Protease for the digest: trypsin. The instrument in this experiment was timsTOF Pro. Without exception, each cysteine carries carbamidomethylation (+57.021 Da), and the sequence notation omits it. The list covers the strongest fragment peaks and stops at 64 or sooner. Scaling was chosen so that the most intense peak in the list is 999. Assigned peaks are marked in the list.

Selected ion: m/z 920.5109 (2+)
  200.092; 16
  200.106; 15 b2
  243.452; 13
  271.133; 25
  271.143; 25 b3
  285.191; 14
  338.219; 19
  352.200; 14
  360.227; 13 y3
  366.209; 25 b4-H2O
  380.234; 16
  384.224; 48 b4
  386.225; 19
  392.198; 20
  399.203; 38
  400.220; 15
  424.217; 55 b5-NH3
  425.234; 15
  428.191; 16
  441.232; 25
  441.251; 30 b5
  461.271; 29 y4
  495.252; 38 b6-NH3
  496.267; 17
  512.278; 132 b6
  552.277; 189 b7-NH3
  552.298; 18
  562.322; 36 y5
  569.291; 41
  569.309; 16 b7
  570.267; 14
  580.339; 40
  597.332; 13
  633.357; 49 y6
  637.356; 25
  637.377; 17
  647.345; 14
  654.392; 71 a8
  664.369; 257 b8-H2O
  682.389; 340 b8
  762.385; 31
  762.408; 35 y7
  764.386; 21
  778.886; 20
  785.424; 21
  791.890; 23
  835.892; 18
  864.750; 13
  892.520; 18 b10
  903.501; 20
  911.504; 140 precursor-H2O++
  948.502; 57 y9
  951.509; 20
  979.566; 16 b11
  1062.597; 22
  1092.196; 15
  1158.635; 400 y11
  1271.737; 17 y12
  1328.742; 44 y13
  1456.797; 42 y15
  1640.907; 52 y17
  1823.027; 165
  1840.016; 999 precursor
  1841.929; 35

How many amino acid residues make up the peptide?
Length: 19 residues.

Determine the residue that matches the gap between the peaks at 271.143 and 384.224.
The residue matching the gap of 113.081 is leucine or isoleucine (L/I), residue mass 113.084.

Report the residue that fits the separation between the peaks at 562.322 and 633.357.
Taking the difference yields 71.035, in agreement with alanine (A), residue mass 71.037.

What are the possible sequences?
QAALGAGLPLSVEATTVNK
Reliability: secure

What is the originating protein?
Acetyl-CoA acetyltransferase (CCNA_00938, A0A0H3C4Z7), residues 71 to 89.

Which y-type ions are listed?
y3, y4, y5, y6, y7, y9, y11, y12, y13, y15 and y17.

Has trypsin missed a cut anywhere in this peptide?
None.

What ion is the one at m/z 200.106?
The peak at m/z 200.106 belongs to b2, i.e. the first 2 residues (QA), charge 1+.